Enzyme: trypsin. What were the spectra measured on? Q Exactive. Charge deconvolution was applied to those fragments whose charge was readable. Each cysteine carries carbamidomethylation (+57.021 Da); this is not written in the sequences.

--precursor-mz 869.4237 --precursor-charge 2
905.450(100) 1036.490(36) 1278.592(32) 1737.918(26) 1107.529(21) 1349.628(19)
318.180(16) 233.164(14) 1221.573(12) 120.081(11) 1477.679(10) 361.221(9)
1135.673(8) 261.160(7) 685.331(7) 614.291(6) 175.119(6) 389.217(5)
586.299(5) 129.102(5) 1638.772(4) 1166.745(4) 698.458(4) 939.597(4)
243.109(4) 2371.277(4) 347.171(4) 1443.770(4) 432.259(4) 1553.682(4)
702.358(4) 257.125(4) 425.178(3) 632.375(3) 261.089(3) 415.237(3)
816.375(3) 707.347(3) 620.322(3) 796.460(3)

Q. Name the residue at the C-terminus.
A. Residue: arginine (R).

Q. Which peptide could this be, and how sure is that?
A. FLGAAGNAMPTSCVSVR (confidence 99%)

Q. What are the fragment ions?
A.
mz,ion
120.08,immonium F
175.12,y1
233.16,a2
243.11,internal AGN
257.13,internal GAAG
261.16,b2
318.18,b3
361.22,y3
389.22,b4
614.29,b7-NH3
620.32,y5
685.33,b8-NH3
702.36,b8
707.35,y6
816.38,b9-NH3
905.45,y8
1036.49,y9
1107.53,y10
1221.57,y11
1278.59,y12
1349.63,y13
1477.68,y15

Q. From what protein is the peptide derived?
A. UMOD/GP2/OIT3-like D8C domain-containing protein (NEMVEDRAFT_v1g239786, A7RPI5), residues 474 to 490.

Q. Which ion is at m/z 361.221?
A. m/z 361.221 is assigned as y3, that is, the last 3 residues (SVR), charge 1+.

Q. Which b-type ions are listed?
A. b2, b3, b4 and b8.